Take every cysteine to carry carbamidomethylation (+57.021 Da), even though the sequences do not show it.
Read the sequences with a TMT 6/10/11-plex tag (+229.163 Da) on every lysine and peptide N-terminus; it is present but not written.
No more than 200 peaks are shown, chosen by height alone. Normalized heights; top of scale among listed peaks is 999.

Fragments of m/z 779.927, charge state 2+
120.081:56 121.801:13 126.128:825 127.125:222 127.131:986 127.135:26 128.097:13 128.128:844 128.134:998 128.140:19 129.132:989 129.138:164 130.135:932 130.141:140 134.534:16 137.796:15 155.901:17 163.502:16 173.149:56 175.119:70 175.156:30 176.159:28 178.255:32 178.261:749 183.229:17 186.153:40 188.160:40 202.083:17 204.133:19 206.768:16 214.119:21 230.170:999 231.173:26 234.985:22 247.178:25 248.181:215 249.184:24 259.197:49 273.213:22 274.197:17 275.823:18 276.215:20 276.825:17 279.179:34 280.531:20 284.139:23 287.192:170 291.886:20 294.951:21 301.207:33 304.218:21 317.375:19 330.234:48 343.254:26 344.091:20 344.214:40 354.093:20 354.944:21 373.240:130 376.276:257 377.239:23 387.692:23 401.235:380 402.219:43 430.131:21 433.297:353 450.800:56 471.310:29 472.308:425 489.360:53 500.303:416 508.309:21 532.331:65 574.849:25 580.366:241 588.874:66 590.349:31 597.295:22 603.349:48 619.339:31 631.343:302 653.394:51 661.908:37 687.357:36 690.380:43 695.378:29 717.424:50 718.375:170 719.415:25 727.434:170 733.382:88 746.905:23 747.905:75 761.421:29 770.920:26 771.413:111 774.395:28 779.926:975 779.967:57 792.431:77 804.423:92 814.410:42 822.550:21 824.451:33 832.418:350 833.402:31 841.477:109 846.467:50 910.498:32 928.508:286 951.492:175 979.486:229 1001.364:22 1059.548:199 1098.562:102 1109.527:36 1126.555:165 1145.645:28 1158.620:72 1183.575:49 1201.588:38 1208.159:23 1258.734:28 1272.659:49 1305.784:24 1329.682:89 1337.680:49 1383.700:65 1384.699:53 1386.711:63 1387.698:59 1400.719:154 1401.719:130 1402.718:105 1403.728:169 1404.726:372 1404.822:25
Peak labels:
Imm-F 120.081
reporter ion 126.128
reporter ion 127.125
reporter ion 127.131
reporter ion 127.135
reporter ion 128.128
reporter ion 128.134
reporter ion 128.140
reporter ion 129.132
reporter ion 129.138
reporter ion 130.135
reporter ion 130.141
int(SN) 202.083
int(NV) 214.119
cleaved tag 230.170
cleaved tag iso1 231.173
a1 259.197
b1 287.192
a2 373.240
y1 376.276
b2 401.235
y2 433.297
a3 472.308
b3 500.303
y3 580.366
a4 603.349
b4 631.343
a5 690.380
b5 718.375
y4 727.434
precursor-18(2+) 770.920
precursor-17(2+) 771.413
precursor(2+) 779.926
a6 804.423
b6-18 814.410
y5-17 824.451
b6 832.418
y5 841.477
y6-18 910.498
y6 928.508
a7 951.492
b7 979.486
y7 1059.548
a8 1098.562
b8-17 1109.527
b8 1126.555
y8 1158.620
b9 1183.575
y9 1272.659
Possible peptides:
1. GNVMSNFFGK, probability 99%
Monoisotopic mass: 1557.8379 Da
Matched intensity: 74%
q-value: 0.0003
Observed mass: 1557.839 Da

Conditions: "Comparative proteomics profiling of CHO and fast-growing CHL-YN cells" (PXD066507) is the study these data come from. Sample organism: Cricetulus griseus. The sample: tmt channels: CHO-K1-IgG cells, CHL-YN-IgG cells, lung tissue (triplicates); fraction: 23. Proteins were subjected to digestion with trypsin. Acquisition: HCD on Orbitrap Fusion Lumos.